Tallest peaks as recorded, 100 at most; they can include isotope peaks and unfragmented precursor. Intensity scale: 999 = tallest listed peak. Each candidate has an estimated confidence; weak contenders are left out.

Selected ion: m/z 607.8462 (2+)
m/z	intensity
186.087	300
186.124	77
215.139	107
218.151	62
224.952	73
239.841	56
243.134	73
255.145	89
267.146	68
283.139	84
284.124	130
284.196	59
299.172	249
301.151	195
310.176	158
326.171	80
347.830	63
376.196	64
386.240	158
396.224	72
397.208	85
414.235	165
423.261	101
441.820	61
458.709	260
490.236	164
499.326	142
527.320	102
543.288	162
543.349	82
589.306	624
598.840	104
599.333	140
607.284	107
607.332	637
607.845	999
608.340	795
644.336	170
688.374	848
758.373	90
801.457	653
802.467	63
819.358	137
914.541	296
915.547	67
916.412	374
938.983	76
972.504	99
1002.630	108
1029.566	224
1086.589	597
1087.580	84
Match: KGDLLVVNNSR
Certainty: confident, 99%
Calculated mass: 1213.6779 Da; Error: -0.0 ppm; Share of listed intensity explained: 56%; Protein's organism: Chlorobaculum tepidum
Fragment ions: 376.196 y3, 490.236 y4, 589.306 y5, 688.374 y6, 801.457 y7, 914.541 y8, 1029.566 y9, 1086.589 y10, 186.124 b2, 301.151 b3, 414.235 b4, 527.320 b5, 283.139 b3-H2O, 284.124 b3-NH3, 396.224 b4-H2O, 397.208 b4-NH3, 386.240 a4, 499.326 a5, 598.840 precursor-H2O++, 599.333 precursor-NH3++, 607.845 precursor++, 802.467 y7 isotope, 915.547 y8 isotope

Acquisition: Organism of origin: Chlorobaculum tepidum TLS. Sample conditions: material: whole cell lysate; time: 20 hours post incubation. Enzyme used for proteolysis: trypsin. Fragmented using HCD.